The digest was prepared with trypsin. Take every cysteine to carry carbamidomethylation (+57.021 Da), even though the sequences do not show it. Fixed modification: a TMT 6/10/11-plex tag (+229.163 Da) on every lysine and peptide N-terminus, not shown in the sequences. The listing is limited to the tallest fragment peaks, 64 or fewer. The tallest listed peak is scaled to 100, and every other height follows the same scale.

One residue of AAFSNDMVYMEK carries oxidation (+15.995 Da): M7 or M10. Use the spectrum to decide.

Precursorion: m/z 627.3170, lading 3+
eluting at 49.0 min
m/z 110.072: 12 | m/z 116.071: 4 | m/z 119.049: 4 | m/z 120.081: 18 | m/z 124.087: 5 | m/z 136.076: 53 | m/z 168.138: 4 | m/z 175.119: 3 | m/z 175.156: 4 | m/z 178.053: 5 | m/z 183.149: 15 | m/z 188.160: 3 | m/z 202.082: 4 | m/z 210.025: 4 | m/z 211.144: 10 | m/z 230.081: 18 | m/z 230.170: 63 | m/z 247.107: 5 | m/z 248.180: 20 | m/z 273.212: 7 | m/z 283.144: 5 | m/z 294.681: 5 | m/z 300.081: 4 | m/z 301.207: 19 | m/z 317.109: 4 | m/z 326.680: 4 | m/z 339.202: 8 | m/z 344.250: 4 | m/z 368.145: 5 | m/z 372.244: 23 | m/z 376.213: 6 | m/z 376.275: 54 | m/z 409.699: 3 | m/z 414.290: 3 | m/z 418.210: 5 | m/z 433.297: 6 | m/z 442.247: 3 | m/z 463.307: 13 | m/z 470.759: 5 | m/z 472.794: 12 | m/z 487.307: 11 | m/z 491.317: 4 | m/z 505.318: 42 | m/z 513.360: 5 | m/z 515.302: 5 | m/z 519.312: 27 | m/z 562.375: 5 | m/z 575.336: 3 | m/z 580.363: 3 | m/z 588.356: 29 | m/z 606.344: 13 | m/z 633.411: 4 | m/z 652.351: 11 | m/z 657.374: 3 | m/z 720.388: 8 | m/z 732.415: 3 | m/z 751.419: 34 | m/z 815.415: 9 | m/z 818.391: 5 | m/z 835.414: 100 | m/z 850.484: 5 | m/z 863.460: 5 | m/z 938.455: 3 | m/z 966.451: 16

So it is M10: AAFSNDMVYM[+15.9949]EK. The observation of y3 at 652.351, y4 at 815.415 and b7 at 966.451 is consistent with M10 and inconsistent with M7.

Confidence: 0.99
Identified fragments: [(120.081, "immonium F"), (136.076, "immonium Y"), (202.082, "int(SN)"), (230.170, "tag ion"), (273.212, "a1"), (294.681, "y3-CH4SO^2"), (301.207, "b1"), (317.109, "int(SND)"), (326.680, "y3^2"), (344.250, "a2"), (372.244, "b2"), (376.275, "y1"), (487.307, "y2-H2O"), (491.317, "a3"), (505.318, "y2"), (519.312, "b3"), (588.356, "y3-CH4SO"), (606.344, "b4"), (652.351, "y3"), (720.388, "b5"), (751.419, "y4-CH4SO"), (815.415, "y4"), (818.391, "b6-NH3"), (835.414, "b6"), (850.484, "y5-CH4SO"), (938.455, "a7"), (966.451, "b7")]